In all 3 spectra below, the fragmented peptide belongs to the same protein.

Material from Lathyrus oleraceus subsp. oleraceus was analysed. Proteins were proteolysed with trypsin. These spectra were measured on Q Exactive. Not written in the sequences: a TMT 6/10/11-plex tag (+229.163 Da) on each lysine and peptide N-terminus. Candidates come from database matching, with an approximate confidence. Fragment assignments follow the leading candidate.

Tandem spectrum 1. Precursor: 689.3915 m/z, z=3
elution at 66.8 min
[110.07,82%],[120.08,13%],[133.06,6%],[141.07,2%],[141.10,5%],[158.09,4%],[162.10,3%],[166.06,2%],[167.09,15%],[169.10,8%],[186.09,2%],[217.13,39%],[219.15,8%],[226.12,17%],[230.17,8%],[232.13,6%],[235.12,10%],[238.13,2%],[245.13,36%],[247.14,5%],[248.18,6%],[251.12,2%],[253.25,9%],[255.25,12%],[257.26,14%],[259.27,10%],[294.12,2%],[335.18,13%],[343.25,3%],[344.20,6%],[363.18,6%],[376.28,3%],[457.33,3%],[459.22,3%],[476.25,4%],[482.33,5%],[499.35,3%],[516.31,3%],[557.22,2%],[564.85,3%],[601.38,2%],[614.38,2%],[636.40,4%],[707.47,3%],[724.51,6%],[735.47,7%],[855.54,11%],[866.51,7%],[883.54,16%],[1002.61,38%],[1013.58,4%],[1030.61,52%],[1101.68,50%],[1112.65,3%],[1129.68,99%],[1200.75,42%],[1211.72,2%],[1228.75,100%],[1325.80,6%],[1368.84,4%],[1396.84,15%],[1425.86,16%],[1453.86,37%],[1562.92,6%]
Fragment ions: y1+ = 133.06 | y2+ = 232.13 | y4+ = 476.25 | b1+ = 343.25 | b2+ = 499.35 | b6+ = 883.54 | b7+ = 1030.61 | b8+ = 1129.68 | b9+ = 1228.75 | b10+ = 1325.80 | b11+ = 1396.84 | b12+ = 1453.86 | y4-NH3+ = 459.22 | b2-NH3+ = 482.33 | b4-NH3+ = 636.40 | b5-NH3+ = 735.47 | b6-NH3+ = 866.51 | b7-NH3+ = 1013.58 | b8-NH3+ = 1112.65 | b9-NH3+ = 1211.72 | a6+ = 855.54 | a7+ = 1002.61 | a8+ = 1101.68 | a9+ = 1200.75 | a11+ = 1368.84 | a12+ = 1425.86 | int. PA-CO = 141.10 | int. PA = 169.10 | int. PF-CO = 217.13 | int. FV-CO = 219.15 | int. PAG = 226.12 | int. HP = 235.12 | int. PF = 245.13 | int. FV = 247.14 | int. PFV = 344.20 | int. PAGH = 363.18 | Imm-H = 110.07 | Imm-F = 120.08 | intact tag = 230.17
Rank 1: LRPGVMFVVPAGHPFVN - near certain

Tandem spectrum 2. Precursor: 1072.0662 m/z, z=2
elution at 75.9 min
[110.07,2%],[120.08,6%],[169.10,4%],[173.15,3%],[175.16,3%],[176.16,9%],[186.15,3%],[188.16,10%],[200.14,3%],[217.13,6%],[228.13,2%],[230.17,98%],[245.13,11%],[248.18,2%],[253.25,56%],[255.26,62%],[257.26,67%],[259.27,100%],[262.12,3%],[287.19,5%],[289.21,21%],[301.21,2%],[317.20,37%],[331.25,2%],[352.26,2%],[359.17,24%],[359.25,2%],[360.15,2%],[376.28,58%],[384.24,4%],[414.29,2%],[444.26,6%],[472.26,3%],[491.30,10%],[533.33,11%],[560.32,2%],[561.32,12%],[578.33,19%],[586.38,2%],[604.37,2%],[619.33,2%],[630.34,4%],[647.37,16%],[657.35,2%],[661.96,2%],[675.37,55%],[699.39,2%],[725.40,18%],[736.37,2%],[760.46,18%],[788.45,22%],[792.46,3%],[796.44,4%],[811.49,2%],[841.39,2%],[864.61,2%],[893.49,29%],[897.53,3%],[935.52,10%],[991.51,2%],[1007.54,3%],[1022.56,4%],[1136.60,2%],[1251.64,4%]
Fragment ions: y1+ = 376.28 | y2+ = 491.30 | y3+ = 578.33 | y4+ = 725.40 | y5+ = 796.44 | y6+ = 893.49 | y7+ = 1007.54 | b1+ = 317.20 | b3+ = 561.32 | b4+ = 675.37 | b5+ = 788.45 | b6+ = 935.52 | b7+ = 1022.56 | b8+ = 1136.60 | y1-NH3+ = 359.25 | y3-H2O+ = 560.32 | b4-H2O+ = 657.35 | a1+ = 289.21 | a3+ = 533.33 | a4+ = 647.37 | a5+ = 760.46 | int. PFN = 359.17 | int. PFNI = 472.26 | Imm-F = 120.08 | intact tag = 230.17
Rank 1: SPFNIFSNNPAFSN(+0.98)K - near certain

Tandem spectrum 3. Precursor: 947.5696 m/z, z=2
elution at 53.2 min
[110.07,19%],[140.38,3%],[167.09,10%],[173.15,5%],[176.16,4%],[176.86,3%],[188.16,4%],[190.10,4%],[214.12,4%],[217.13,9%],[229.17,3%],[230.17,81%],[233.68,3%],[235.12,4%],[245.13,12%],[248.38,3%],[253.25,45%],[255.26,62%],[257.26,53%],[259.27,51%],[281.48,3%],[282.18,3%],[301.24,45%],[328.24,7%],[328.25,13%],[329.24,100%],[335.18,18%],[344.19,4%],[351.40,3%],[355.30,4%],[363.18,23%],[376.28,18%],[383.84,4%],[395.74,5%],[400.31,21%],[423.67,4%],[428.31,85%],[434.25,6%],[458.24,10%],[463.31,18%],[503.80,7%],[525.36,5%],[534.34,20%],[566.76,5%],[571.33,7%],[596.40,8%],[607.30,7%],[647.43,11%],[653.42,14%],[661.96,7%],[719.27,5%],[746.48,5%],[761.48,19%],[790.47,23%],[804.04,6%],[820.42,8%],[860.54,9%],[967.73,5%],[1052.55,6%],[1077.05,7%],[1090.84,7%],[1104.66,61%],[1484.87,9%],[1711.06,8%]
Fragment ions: y1+ = 376.28 | y2+ = 463.31 | y3+ = 534.34 | y4+ = 647.43 | y5+ = 761.48 | y6+ = 860.54 | y8+ = 1104.66 | b1+ = 329.24 | b2+ = 428.31 | b3+ = 525.36 | b4+ = 596.40 | b5+ = 653.42 | b6+ = 790.47 | a1+ = 301.24 | a2+ = 400.31 | int. VN = 214.12 | int. PF-CO = 217.13 | int. HP = 235.12 | int. PF = 245.13 | int. PFV = 344.19 | int. PAGH = 363.18 | int. PFVN = 458.24 | int. PFVNI = 571.33 | int. PAGHPF = 607.30 | Imm-H = 110.07 | intact tag = 230.17
Rank 1: VVPAGHPFVNIASK - near certain

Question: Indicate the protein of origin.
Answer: p54 protein (p54, O49927, Pisum sativum).

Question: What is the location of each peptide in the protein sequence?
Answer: SPFNIFSNNPAFSNK (289-303), LRPGVMFVVPAGHPFVN (388-404), VVPAGHPFVNIASK (395-408).

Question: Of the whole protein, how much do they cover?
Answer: 36 of 483 amino acid residues (7%).